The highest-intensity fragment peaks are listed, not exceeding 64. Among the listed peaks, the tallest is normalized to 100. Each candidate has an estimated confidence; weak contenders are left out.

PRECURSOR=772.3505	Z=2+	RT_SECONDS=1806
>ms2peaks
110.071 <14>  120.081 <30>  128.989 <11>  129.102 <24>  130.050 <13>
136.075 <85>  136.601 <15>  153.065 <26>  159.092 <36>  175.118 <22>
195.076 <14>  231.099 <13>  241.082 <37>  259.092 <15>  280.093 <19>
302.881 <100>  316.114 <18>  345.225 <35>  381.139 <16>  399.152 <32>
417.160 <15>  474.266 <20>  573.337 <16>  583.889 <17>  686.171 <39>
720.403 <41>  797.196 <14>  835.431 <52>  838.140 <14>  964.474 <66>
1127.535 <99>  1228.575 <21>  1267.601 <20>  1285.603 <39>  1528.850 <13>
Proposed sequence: EQ(+0.98)GTYEDFVEGLR
Assignment confidence: fairly high
Theoretical neutral mass: 1542.6838 Da; Share of listed intensity explained: 64%; Cleavages seen: 10 of 12; Neutral mass: 1542.686 Da; Order not shown by the fragments: E1-Q2, G11-L12
Peaks accounted for: immonium F (120.081), immonium Y (136.075), y1 (175.118), a2 (231.099), b2-H2O (241.082), b2 (259.092), b3 (316.114), y3 (345.225), b4-H2O (399.152), b4 (417.160), y4 (474.266), y5 (573.337), y6 (720.403), y7 (835.431), y8 (964.474), y9 (1127.535), y10 (1228.575), y11-H2O (1267.601), y11 (1285.603)

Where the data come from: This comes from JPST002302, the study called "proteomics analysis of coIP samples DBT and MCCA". Organism(s): Mus musculus. Sample conditions: treatment: IgG control pull-down. Proteolysis was carried out with trypsin. Acquired on Q Exactive with HCD.